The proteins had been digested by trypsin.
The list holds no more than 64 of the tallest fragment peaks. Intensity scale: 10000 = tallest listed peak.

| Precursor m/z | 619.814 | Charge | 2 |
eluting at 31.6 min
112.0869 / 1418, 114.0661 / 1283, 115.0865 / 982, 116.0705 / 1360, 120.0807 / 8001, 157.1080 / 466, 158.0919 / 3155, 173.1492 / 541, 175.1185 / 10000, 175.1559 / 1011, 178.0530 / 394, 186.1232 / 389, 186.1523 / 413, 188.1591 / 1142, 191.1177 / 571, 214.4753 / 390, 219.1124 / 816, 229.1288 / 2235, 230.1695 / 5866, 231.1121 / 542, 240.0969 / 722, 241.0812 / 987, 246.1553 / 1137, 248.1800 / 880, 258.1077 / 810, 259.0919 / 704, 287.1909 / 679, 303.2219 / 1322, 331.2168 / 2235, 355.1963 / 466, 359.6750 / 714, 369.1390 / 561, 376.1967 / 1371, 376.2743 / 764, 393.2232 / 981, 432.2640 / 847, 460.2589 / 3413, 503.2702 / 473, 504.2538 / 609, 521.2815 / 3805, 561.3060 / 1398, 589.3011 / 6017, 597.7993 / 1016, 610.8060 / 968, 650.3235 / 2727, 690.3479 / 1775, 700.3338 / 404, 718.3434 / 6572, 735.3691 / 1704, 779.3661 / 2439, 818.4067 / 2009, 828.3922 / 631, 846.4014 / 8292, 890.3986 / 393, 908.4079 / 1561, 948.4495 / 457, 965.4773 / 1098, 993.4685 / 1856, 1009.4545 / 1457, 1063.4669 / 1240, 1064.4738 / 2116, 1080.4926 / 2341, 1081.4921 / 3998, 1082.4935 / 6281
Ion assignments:
175.1185  y1
246.1553  y2
393.2232  y3
521.2815  y4
650.3235  y5
779.3661  y6
908.4079  y7
331.2168  b1
460.2589  b2
589.3011  b3
718.3434  b4
846.4014  b5
993.4685  b6
157.1080  y1-H2O
158.0919  y1-NH3
229.1288  y2-NH3
376.1967  y3-NH3
503.2702  y4-H2O
504.2538  y4-NH3
890.3986  y7-H2O
700.3338  b4-H2O
828.3922  b5-H2O
303.2219  a1
432.2640  a2
561.3060  a3
690.3479  a4
818.4067  a5
965.4773  a6
610.8060  precursor-H2O^2+
191.1177  internal-FA-CO
219.1124  internal-FA
240.0969  internal-EQ-H2O
241.0812  internal-EE-H2O
258.1077  internal-EQ
259.0919  internal-EE
112.0869  immonium R-NH3
120.0807  immonium F
230.1695  tag ion
Suggested sequence: (tmt)-TEEEQFAR [0.99]
Explained intensity: 73%